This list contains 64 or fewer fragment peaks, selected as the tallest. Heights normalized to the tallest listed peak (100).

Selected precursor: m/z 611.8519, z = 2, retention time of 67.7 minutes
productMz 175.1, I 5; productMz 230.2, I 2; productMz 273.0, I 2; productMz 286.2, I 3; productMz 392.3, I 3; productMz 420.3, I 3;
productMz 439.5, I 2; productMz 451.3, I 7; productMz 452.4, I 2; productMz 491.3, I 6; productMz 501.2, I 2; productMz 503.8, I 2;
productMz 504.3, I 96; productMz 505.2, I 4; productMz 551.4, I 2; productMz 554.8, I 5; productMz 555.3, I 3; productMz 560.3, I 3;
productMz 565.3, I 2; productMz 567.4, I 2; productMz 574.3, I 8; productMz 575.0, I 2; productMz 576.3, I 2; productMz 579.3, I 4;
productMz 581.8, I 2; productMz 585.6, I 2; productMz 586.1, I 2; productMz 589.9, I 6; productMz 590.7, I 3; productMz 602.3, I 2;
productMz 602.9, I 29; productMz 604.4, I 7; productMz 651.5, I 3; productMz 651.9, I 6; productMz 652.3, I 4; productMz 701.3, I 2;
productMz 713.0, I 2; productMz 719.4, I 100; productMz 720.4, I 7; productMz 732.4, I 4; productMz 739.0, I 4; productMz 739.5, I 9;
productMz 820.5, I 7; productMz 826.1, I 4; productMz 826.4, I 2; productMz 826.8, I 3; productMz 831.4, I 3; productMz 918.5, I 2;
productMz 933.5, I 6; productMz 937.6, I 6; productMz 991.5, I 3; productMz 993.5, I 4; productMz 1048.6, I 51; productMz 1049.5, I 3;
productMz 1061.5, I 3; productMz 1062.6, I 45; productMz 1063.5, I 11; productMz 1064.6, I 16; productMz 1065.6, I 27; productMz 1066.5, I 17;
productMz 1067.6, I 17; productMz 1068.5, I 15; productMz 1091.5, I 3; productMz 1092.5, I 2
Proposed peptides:
* [+304.2071]-SVLDTLDR | near certain, 99%
Mods: a TMTpro tag on the N-terminus
Formula: C46[13C]7H92N12[15N]2O18
Precursor error: +0.2 ppm
Explained intensity: 55%
Backbone bonds with an ion: 7 of 7
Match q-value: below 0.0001
Protein: histidine kinase (KY5_1430c, A0A291Q4I7)
Location: 143-150
Protein's organism: Streptomyces formicae
Observed mass: 1221.689 Da
Annotation:
m/z 719.4: b4
m/z 504.3: y4
m/z 1048.6: b7
m/z 602.9: parent-H2O++
m/z 820.5: b5
m/z 720.4: b4 isotope
m/z 604.4: b3
m/z 491.3: b2
m/z 933.5: b6
m/z 175.1: y1
m/z 732.4: y6
m/z 505.2: y4 isotope
m/z 392.3: b1
m/z 831.4: y7
m/z 1049.5: b7 isotope
m/z 273.0: y2-NH3
m/z 602.3: y5-NH3
m/z 701.3: b4-H2O

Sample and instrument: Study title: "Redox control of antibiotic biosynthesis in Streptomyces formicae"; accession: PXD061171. The sample was prepared from Streptomyces formicae. Recorded for this sample: material: whole-cell biomass; medium: SFM agar; time: 5 days growth. Proteins were digested with trypsin. The instrument was Orbitrap Eclipse, and the fragmentation method was CID. Low-resolution MS/MS; allow 0.5 m/z on fragment masses.